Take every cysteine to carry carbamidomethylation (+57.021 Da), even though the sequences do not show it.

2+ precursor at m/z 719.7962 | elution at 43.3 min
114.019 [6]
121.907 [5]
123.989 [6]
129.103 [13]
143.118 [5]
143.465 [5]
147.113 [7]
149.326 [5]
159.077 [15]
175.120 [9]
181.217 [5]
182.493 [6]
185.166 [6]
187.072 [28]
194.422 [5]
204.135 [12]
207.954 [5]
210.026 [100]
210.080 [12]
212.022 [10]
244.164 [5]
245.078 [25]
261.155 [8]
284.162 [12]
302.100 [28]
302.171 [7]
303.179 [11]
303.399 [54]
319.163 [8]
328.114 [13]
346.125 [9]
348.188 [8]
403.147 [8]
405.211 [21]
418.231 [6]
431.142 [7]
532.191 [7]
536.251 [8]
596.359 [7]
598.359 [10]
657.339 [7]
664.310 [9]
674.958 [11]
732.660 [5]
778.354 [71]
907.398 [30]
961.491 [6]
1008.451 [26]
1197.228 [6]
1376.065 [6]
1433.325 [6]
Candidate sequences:
- DADETEGGGAMGSGGK | high, 99%
PTMs: none
Calculated monoisotopic mass: 1437.5678 Da
Precursor error: +7.0 ppm
Explained intensity: 50%
Bonds covered: 12 of 15
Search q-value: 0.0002
Protein's organism: Drosophila melanogaster
Interpreted peaks:
- y(1)-H2O, 129.10
- y(1), 147.11
- a(2), 159.08
- b(2), 187.07
- y(2), 204.14
- internal DE, 245.08
- y(3), 261.16
- b(3), 302.10
- internal DET-H2O, 328.11
- internal DET, 346.13
- y(4), 348.19
- a(4), 403.15
- y(5), 405.21
- b(4), 431.14
- b(5), 532.19
- y(6), 536.25
- y(8), 664.31
- y(10), 778.35
- y(11), 907.40
- y(12), 1008.45

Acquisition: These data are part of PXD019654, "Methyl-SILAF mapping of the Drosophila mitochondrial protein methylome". Taxon: Drosophila melanogaster. Proteins were digested with trypsin. Fragmentation = HCD.